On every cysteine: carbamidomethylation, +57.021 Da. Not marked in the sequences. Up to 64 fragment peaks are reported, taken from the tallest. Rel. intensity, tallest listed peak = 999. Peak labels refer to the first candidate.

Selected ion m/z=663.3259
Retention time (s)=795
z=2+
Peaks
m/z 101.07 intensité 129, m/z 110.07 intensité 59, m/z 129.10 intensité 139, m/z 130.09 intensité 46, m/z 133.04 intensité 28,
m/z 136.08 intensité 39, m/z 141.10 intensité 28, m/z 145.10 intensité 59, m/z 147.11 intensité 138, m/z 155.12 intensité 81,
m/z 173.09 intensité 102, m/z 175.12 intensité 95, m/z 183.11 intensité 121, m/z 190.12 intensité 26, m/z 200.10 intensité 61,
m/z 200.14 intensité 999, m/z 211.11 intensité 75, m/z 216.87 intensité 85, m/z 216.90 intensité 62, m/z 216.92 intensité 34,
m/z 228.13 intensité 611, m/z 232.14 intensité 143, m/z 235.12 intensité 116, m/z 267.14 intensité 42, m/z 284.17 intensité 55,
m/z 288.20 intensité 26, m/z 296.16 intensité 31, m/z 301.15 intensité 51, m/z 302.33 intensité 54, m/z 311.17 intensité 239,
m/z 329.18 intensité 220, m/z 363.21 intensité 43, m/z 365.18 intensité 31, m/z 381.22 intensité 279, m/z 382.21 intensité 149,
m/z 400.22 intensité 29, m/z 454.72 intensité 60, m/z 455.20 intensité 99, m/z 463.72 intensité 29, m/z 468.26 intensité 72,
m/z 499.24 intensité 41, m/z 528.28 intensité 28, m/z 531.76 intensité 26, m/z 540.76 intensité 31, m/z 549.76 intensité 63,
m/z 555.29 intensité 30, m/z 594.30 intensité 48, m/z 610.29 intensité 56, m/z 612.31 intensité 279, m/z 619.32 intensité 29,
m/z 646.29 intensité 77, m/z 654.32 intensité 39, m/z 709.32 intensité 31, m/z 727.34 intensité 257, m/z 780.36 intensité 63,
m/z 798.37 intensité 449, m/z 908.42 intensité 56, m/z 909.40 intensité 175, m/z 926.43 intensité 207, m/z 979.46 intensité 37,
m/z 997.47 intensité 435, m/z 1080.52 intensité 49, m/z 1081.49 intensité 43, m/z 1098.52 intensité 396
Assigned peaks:
  147.11 y1 +K
  284.17 y2 +H
  381.22 y3 +P
  468.26 y4 +S
  555.29 y5 +S
  612.31 y6 +G
  727.34 y7 +D
  798.37 y8 +A
  926.43 y9 +Q
  463.72 y9^2
  997.47 y10 +A
  499.24 y10^2
  1098.52 y11 +T
  549.76 y11^2
  228.13 b2 +NL
  329.18 b3 +T
  400.22 b4 +A
  528.28 b5 +Q
  129.10 y1-H2O
  130.09 y1-NH3
  267.14 y2-NH3
  363.21 y3-H2O
  594.30 y6-H2O
  709.32 y7-H2O
  780.36 y8-H2O
  908.42 y9-H2O
  909.40 y9-NH3
  454.72 y9-H2O^2
  455.20 y9-NH3^2
  979.46 y10-H2O
  1081.49 y11-NH3
  540.76 y11-H2O^2
  211.11 b2-NH3
  311.17 b3-H2O
  382.21 b4-H2O
  200.14 a2
  654.32 precursor-H2O^2
  145.10 int TA-CO
  173.09 int TA
  200.10 int AQ
  235.12 int PH
  301.15 int TAQ
  101.07 imm. Q
  110.07 imm. H
Call: NLTAQADGSSPHK (prob. 0.99)
Chemical formula: C54H88N18O21
Calculated monoisotopic mass: 1324.6371 Da
Precursor mass error: +0.1 ppm
Explained intensity: 85%
Backbone bonds with an ion: 11 of 12
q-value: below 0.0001

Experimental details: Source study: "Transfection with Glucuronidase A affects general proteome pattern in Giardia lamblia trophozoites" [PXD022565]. organism=Giardia duodenalis assemblage B. Sample conditions: strain: WBC6; material: trophozoites; genotype: wild type (untransfected); medium: modified TYI-S-33. Protease used: trypsin. Fragmentation was carried out by HCD, with Q Exactive HF as the instrument.